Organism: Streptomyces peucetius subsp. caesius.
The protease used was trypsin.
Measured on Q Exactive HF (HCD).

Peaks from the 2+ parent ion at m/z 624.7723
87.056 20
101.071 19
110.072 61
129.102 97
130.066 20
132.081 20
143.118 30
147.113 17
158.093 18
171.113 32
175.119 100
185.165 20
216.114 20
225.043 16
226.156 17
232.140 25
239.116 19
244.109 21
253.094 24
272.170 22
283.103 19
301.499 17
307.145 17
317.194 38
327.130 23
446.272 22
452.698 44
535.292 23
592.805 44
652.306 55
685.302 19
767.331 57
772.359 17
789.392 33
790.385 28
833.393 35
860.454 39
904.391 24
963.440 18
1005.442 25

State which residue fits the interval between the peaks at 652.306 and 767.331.
A residue mass of 115.027, that of aspartate (D), matches the observed gap of 115.025.

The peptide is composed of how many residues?
The peptide has 11 residues.

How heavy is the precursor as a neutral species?
Neutral mass = 2 × (m/z − 1.00728) = 1247.530 Da.

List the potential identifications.
- GWTHDYGDAAR 99%

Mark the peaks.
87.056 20 none
101.071 19 none
110.072 61 imm H
129.102 97 none
130.066 20 none
132.081 20 none
143.118 30 none
147.113 17 none
158.093 18 y1-NH3
171.113 32 none
175.119 100 y1
185.165 20 none
216.114 20 a2
225.043 16 none
226.156 17 none
232.140 25 none
239.116 19 none
244.109 21 b2
253.094 24 none
272.170 22 none
283.103 19 none
301.499 17 none
307.145 17 none
317.194 38 y3
327.130 23 none
446.272 22 none
452.698 44 y8^2
535.292 23 none
592.805 44 none
652.306 55 y6
685.302 19 none
767.331 57 y7
772.359 17 none
789.392 33 none
790.385 28 none
833.393 35 none
860.454 39 none
904.391 24 y8
963.440 18 none
1005.442 25 y9

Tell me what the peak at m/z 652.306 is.
Ion y6 is the peak at m/z 652.306: the last 6 residues (YGDAAR), charge 1+.

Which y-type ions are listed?
y1, y3, y6, y7, y8 and y9.